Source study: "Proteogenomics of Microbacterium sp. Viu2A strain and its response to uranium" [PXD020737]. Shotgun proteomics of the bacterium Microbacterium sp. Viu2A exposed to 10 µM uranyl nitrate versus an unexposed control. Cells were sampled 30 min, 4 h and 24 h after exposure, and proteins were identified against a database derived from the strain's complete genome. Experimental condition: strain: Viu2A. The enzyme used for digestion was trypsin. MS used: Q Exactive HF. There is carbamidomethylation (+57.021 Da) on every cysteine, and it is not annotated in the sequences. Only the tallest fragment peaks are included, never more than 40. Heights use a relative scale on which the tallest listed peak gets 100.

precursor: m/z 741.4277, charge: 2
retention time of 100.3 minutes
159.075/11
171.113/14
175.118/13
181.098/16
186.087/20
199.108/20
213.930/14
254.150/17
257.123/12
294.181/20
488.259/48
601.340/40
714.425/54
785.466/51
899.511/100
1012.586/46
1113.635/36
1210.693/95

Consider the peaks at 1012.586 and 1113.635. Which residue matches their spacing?
They sit 101.049 apart, and that matches threonine (T) (residue mass 101.048).

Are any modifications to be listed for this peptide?
No reportable modification.

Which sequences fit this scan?
ASLPTLNALINAGAR
Conf.: 0.99

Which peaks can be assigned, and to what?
[(159.08, "b2"), (171.11, "internal PT-28"), (175.12, "y1"), (181.10, "internal PT-18"), (186.09, "internal NA"), (199.11, "internal PT"), (254.15, "b3-18"), (488.26, "y5"), (601.34, "y6"), (714.43, "y7"), (785.47, "y8"), (899.51, "y9"), (1012.59, "y10"), (1113.64, "y11"), (1210.69, "y12")]

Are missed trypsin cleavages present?
None.

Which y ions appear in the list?
y1, y5, y6, y7, y8, y9, y10, y11 and y12.

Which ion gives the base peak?
For m/z 899.511, the assignment is y9: the last 9 residues (NALINAGAR), charge 1+.